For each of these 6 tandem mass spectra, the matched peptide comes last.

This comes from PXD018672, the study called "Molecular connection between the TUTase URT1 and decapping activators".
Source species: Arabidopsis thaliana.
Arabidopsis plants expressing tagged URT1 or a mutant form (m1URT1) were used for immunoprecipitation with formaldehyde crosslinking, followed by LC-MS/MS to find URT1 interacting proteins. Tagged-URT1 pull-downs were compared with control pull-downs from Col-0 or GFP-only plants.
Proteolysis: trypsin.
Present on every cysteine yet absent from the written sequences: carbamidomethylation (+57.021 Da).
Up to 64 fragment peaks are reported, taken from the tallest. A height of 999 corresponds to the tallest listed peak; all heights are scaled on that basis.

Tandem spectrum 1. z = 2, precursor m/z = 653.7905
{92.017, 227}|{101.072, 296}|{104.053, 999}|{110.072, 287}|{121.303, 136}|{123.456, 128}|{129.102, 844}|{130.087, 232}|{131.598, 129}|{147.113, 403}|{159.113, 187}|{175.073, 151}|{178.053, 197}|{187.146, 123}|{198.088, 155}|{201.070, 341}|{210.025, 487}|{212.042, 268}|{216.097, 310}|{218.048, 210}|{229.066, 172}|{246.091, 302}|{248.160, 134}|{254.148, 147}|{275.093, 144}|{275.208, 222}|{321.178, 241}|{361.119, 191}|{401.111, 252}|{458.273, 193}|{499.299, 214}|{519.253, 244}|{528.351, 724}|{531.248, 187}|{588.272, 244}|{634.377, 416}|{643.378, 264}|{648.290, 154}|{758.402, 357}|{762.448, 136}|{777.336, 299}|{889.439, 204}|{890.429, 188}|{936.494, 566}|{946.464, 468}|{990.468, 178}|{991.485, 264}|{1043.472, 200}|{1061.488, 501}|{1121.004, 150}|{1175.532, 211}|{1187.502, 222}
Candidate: MNDGMDDGPVKK, very high
Peak labels:
| m/z | ion |
|---|---|
| 147.11 | y_1 +K |
| 275.21 | y_2 +K |
| 528.35 | y_5 +GPV |
| 643.38 | y_6 +D |
| 758.40 | y_7 +D |
| 889.44 | y_8 +M |
| 946.46 | y_9 +G |
| 1061.49 | y_10 +D |
| 531.25 | y_10^2 |
| 1175.53 | y_11 +N |
| 588.27 | y_11^2 |
| 246.09 | b_2 +MN |
| 361.12 | b_3 +D |
| 129.10 | y_1-H2O |
| 130.09 | y_1-NH3 |
| 1043.47 | y_10-H2O |
| 229.07 | b_2-NH3 |
| 401.11 | b_4-NH3 |
| 254.15 | internal GPV |
| 104.05 | imm. M |

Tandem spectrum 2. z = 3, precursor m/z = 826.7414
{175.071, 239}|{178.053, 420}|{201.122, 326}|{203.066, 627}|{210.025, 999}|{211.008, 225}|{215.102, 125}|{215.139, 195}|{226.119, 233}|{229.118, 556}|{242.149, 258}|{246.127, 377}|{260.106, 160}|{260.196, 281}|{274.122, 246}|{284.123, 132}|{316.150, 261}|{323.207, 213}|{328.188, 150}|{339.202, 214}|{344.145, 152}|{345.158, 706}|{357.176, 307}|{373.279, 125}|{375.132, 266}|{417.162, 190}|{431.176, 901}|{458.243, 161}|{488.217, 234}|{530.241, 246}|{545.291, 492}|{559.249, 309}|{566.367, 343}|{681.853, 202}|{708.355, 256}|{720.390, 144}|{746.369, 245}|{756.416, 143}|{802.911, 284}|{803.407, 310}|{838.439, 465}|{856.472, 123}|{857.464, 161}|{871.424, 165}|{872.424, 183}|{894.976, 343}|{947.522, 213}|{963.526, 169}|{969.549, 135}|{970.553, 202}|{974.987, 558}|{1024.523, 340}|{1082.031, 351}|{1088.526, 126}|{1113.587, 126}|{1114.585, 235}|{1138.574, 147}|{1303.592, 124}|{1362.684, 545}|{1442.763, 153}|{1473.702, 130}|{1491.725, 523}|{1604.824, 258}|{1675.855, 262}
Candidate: SDIDVCLAIEGDDINKSEMLLK, very high
Peak labels:
| m/z | ion |
|---|---|
| 260.20 | y_2 +LK |
| 373.28 | y_3 +L |
| 720.39 | y_6 +SEM |
| 1362.68 | y_12 |
| 681.85 | y_12^2 |
| 1491.73 | y_13 +E |
| 746.37 | y_13^2 |
| 1604.82 | y_14 +I |
| 802.91 | y_14^2 |
| 1675.86 | y_15 +A |
| 838.44 | y_15^2 |
| 894.98 | y_16^2 +L |
| 974.99 | y_17^2 +C |
| 1024.52 | y_18^2 +V |
| 1082.03 | y_19^2 +D |
| 1138.57 | y_20^2 +I |
| 203.07 | b_2 +SD |
| 316.15 | b_3 +I |
| 431.18 | b_4 +D |
| 530.24 | b_5 +V |
| 1473.70 | y_13-H2O |
| 175.07 | a_2 |
| 201.12 | internal DI-CO |
| 215.10 | internal DV |
| 229.12 | internal DI |
| 246.13 | internal CL-CO |
| 260.11 | internal VC |
| 274.12 | internal CL |
| 328.19 | internal IDV |
| 344.15 | internal DID |
| 345.16 | internal CLA |
| 375.13 | internal DVC |
| 458.24 | internal CLAI |
| 488.22 | internal IDVC |
| 803.41 | y_14^2+i |

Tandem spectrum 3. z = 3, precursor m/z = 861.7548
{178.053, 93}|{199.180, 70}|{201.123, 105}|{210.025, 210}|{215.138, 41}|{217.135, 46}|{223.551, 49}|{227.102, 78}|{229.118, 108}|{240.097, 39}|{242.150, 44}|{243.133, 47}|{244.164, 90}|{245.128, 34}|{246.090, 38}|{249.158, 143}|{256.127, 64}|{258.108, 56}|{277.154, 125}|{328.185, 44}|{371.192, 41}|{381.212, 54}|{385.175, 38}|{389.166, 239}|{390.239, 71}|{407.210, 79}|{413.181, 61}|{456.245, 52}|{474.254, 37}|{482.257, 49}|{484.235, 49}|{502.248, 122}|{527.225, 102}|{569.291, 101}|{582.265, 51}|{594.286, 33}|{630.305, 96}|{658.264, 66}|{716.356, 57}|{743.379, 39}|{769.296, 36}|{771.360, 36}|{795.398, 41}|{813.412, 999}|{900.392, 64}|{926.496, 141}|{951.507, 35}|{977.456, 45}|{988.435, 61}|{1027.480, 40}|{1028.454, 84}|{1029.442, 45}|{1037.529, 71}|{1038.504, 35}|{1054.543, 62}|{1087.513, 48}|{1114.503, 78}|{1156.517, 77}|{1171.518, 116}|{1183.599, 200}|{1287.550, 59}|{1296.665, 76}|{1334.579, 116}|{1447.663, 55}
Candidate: SSVDIQPEWNMLEQIPFSTFSK, very high
Peak labels:
| m/z | ion |
|---|---|
| 381.21 | y_3 +FSK |
| 482.26 | y_4 +T |
| 569.29 | y_5 +S |
| 716.36 | y_6 +F |
| 813.41 | y_7 +P |
| 407.21 | y_7^2 |
| 926.50 | y_8 +I |
| 1054.54 | y_9 +Q |
| 1183.60 | y_10 +E |
| 1296.67 | y_11 +L |
| 977.46 | y_16^2 |
| 389.17 | b_4 |
| 502.25 | b_5 +I |
| 630.31 | b_6 +Q |
| 1156.52 | b_10 |
| 1287.55 | b_11 +M |
| 795.40 | y_7-H2O |
| 1037.53 | y_9-NH3 |
| 256.13 | b_3-H2O |
| 484.24 | b_5-H2O |
| 474.25 | a_5 |
| 201.12 | internal DI-CO |
| 215.14 | internal LE-CO |
| 217.14 | internal ML-CO |
| 227.10 | internal PE |
| 229.12 | internal DI |
| 240.10 | internal EQ-H2O |
| 242.15 | internal IQ |
| 243.13 | internal LE |
| 245.13 | internal ML |
| 246.09 | internal NM |
| 258.11 | internal EQ |
| 328.19 | internal VDI |
| 371.19 | internal LEQ |
| 413.18 | internal PEW |
| 456.25 | internal VDIQ |
| 527.23 | internal PEWN |
| 658.26 | internal PEWNM |

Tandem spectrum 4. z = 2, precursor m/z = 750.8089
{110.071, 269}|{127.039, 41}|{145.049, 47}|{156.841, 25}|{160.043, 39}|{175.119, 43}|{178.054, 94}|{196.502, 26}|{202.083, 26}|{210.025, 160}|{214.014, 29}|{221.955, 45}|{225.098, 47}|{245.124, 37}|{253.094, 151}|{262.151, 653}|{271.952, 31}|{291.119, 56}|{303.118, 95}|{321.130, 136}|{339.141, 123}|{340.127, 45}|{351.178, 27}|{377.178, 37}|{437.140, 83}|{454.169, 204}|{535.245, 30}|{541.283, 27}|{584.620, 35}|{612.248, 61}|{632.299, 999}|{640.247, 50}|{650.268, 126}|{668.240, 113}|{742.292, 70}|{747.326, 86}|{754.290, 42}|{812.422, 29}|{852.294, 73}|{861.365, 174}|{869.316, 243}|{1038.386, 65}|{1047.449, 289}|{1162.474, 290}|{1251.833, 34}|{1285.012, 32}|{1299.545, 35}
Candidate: NSHDWNDPSADSR, very high
Peak labels:
| m/z | ion |
|---|---|
| 175.12 | y_1 +R |
| 262.15 | y_2 +S |
| 377.18 | y_3 +D |
| 535.25 | y_5 +SA |
| 632.30 | y_6 +P |
| 747.33 | y_7 +D |
| 861.37 | y_8 +N |
| 1047.45 | y_9 +W |
| 1162.47 | y_10 +D |
| 1299.55 | y_11 +H |
| 650.27 | y_11^2 |
| 202.08 | b_2 +NS |
| 339.14 | b_3 +H |
| 454.17 | b_4 +D |
| 640.25 | b_5 +W |
| 754.29 | b_6 +N |
| 869.32 | b_7 +D |
| 245.12 | y_2-NH3 |
| 321.13 | b_3-H2O |
| 437.14 | b_4-NH3 |
| 852.29 | b_7-NH3 |
| 612.25 | a_5 |
| 742.29 | precursor-NH3^2 |
| 225.10 | internal SH |
| 253.09 | internal HD |
| 340.13 | internal SHD |
| 110.07 | imm. H |

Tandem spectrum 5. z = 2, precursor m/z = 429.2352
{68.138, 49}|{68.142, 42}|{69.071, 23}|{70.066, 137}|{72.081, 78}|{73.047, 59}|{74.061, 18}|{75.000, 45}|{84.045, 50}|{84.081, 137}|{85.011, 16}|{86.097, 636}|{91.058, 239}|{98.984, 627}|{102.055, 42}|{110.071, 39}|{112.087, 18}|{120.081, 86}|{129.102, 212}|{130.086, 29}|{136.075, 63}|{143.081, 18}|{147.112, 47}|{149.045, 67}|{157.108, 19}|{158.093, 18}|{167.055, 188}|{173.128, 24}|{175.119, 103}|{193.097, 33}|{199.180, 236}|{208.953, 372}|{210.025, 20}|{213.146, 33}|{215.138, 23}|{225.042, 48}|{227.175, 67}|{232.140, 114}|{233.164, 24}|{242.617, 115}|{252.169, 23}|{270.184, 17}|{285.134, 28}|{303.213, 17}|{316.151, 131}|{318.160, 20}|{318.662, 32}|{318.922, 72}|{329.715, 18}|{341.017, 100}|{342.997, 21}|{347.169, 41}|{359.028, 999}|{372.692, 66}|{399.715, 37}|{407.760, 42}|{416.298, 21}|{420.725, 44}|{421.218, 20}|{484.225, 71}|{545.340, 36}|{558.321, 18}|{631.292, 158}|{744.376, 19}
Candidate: IIFHDGR, high
Peak labels:
| m/z | ion |
|---|---|
| 175.12 | y_1 +R |
| 232.14 | y_2 +G |
| 347.17 | y_3 +D |
| 484.23 | y_4 +H |
| 242.62 | y_4^2 |
| 631.29 | y_5 +F |
| 316.15 | y_5^2 |
| 744.38 | y_6 +I |
| 372.69 | y_6^2 |
| 227.18 | b_2 +II |
| 157.11 | y_1-H2O |
| 158.09 | y_1-NH3 |
| 199.18 | a_2 |
| 420.73 | precursor-NH3^2 |
| 86.10 | imm. L/I |
| 110.07 | imm. H |
| 112.09 | imm. R-NH3 |
| 120.08 | imm. F |

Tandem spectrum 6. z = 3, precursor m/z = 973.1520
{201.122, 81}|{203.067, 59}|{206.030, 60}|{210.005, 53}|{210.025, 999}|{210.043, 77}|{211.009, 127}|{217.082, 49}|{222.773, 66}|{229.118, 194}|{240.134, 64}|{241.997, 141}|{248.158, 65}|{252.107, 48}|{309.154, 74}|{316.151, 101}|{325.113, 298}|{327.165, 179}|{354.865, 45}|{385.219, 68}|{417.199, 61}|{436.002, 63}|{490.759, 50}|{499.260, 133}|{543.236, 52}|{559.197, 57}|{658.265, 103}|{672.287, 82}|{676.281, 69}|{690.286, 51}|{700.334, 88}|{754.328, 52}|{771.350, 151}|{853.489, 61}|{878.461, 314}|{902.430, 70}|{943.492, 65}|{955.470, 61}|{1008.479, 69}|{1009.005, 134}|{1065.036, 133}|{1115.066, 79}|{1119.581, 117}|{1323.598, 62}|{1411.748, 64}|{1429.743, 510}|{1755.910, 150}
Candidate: IDSESGTVIMEPTQPNVHEQLINHTK, high
Peak labels:
| m/z | ion |
|---|---|
| 248.16 | y_2 +TK |
| 385.22 | y_3 +H |
| 499.26 | y_4 +N |
| 853.49 | y_7 +QLI |
| 1119.58 | y_9 +HE |
| 1429.74 | y_12 +PNV |
| 1755.91 | y_15 +PTQ |
| 878.46 | y_15^2 |
| 1065.04 | y_18^2 +IME |
| 229.12 | b_2 +ID |
| 316.15 | b_3 +S |
| 690.29 | b_7 |
| 902.43 | b_9 +VI |
| 1411.75 | y_12-H2O |
| 672.29 | b_7-H2O |
| 771.35 | b_8-H2O |
| 201.12 | a_2 |
| 203.07 | internal DS |
| 217.08 | internal SE |
| 252.11 | internal NH |
| 309.15 | internal PTQ-H2O |
| 327.17 | internal PTQ |